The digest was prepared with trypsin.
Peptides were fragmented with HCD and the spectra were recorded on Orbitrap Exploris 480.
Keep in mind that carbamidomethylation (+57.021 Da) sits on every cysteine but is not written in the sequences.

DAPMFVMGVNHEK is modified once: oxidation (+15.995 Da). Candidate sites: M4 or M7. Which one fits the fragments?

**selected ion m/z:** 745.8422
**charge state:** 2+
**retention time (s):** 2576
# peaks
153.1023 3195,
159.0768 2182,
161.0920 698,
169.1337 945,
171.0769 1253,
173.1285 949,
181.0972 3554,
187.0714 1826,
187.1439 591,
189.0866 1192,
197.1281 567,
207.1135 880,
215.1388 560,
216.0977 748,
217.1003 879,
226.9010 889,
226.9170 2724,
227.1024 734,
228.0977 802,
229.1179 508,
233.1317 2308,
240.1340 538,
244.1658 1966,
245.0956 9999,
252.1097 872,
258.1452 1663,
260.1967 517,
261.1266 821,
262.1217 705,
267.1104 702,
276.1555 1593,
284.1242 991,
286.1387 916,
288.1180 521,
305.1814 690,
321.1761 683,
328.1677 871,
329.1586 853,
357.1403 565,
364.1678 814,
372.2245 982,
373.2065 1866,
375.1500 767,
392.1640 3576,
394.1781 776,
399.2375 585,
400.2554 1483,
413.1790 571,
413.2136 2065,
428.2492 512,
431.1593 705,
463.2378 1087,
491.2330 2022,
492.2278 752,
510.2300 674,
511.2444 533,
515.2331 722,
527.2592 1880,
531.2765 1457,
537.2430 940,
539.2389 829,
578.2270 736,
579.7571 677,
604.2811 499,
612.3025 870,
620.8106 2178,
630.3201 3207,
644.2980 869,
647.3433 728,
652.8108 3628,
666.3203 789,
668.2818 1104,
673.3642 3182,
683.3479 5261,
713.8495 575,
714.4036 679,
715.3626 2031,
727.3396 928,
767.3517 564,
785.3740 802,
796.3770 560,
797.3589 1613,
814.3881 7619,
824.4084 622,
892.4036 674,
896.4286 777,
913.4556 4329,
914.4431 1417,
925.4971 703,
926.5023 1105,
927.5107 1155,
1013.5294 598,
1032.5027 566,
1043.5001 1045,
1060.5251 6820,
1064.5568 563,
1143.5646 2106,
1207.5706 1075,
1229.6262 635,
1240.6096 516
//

Result: site M4, DAPM(ox)FVMGVNHEK. M4 accounts for y7 at 814.3881, y8 at 913.4556 and y9 at 1060.5251, which M7 cannot do.

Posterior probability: 0.99
Explained peaks: y2 = 276.1555, y3 = 413.2136, y4 = 527.2592, y6 = 683.3479, y7 = 814.3881, y8 = 913.4556, y9 = 1060.5251, y10 = 1207.5706, y10 2+ = 604.2811, y11 2+ = 652.8108, b2 = 187.0714, b3 = 284.1242, b4 = 431.1593, b5 = 578.2270, y2-H2O = 258.1452, y4-NH3 = 510.2300, y6-NH3 = 666.3203, y7-H2O = 796.3770, y7-NH3 = 797.3589, y8-NH3 = 896.4286, y9-NH3 = 1043.5001, y10-CH4SO = 1143.5646, y11-CH4SO = 1240.6096, y11-CH4SO 2+ = 620.8106, y11-NH3 2+ = 644.2980, a2 = 159.0768, internal PM(ox)F = 392.1640, internal M(ox)FV = 394.1781, internal PM(ox)FV = 491.2330